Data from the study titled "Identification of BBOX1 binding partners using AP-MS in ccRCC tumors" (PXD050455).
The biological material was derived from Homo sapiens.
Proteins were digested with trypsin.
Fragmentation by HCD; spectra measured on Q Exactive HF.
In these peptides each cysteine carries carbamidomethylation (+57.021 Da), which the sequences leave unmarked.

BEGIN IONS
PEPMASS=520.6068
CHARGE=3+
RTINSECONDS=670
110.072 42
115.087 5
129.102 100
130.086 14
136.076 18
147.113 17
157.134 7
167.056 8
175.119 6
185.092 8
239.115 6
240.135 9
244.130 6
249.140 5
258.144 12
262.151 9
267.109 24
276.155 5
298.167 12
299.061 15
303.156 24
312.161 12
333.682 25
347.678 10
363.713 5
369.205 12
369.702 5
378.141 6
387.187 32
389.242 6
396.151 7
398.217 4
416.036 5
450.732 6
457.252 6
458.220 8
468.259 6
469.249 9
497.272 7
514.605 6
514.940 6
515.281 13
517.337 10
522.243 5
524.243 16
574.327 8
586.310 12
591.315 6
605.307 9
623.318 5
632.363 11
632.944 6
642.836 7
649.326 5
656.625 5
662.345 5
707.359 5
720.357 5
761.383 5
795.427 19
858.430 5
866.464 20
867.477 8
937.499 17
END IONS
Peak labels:
147.113 → y(1)
276.155 → y(2)
389.242 → y(3)
517.337 → y(4)
632.363 → y(5)
795.427 → y(6)
398.217 → y(6)²⁺
866.464 → y(7)
937.499 → y(8)
469.249 → y(8)²⁺
267.109 → b(2)
396.151 → b(3)
524.243 → b(4)
623.318 → b(5)
312.161 → b(5)²⁺
347.678 → b(6)²⁺
522.243 → b(9)²⁺
642.836 → b(11)²⁺
707.359 → b(12)²⁺
129.102 → y(1)-H2O
130.086 → y(1)-NH3
258.144 → y(2)-H2O
574.327 → y(10)-NH3²⁺
378.141 → b(3)-H2O
605.307 → b(5)-H2O
303.156 → b(5)-H2O²⁺
239.115 → a(2)
514.605 → precursor-H2O³⁺
244.130 → internal DK
387.187 → internal EEK
110.072 → imm H
136.076 → imm Y
514.940 → precursor-H2O³⁺ M+1
Putative IDs:
1. HEEKVAAYDKLEK [0.99]
Mods: none; Mass error: -0.4 ppm; Species: Homo sapiens; Observed mass: 1558.799 Da; Residues whose order the peaks leave open: H1-E2